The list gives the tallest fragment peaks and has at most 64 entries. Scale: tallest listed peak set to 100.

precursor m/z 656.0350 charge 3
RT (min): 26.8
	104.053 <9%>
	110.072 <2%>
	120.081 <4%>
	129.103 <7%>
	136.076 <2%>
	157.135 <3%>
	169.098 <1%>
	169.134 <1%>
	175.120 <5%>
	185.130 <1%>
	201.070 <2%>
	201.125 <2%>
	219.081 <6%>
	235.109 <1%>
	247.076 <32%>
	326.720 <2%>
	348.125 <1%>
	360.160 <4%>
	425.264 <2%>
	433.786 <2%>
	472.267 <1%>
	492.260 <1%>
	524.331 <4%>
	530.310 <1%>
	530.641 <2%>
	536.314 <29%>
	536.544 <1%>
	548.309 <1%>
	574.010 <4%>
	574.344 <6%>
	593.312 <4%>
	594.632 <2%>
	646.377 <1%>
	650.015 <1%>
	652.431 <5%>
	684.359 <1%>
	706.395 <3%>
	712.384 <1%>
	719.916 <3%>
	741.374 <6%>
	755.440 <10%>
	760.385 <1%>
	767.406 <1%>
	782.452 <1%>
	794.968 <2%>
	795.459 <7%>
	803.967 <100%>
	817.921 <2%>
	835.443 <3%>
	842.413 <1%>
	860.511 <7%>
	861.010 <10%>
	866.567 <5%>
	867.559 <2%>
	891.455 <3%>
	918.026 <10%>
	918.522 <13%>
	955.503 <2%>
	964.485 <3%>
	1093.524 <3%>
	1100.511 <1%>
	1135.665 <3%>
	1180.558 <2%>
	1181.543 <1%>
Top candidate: MDIPAFRPGDTIKVHLR
P(correct): 99%
Elemental formula: C88H144N26O23S | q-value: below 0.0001 | From protein: Large ribosomal subunit protein bL19 (rplS, A0A4P6HJE3) | Protein positions: 14-30 | Observed mass: 1965.083 Da
Matched peaks:
* 104.05 = M immonium
* 110.07 = H immonium
* 120.08 = F immonium
* 169.10 = int. PA
* 175.12 = y1
* 219.08 = a2
* 247.08 = b2
* 326.72 = y5^2+
* 360.16 = b3
* 425.26 = y3
* 433.79 = y7^2+
* 472.27 = int. PAFR
* 524.33 = y4
* 536.31 = y14^3+
* 574.01 = y15^3+
* 574.34 = y15^3+ isotope
* 652.43 = y5
* 719.92 = y12^2+
* 755.44 = y13^2+
* 794.97 = y14-18^2+
* 795.46 = y14-17^2+
* 803.97 = y14^2+
* 860.51 = y15^2+
* 861.01 = y15^2+ isotope
* 866.57 = y7
* 918.03 = y16^2+
* 918.52 = y16^2+ isotope
* 1135.67 = y10

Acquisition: The sample: material: cells; genotype: wild type; treatment: electron donor: ethanol; dose: 20 mM; medium: sulfate basal medium with cobalt and vitamin B12; time: mid-exponential phase. Digested with trypsin. The mass spectrometer used was Orbitrap Exploris 480, with HCD as the fragmentation method.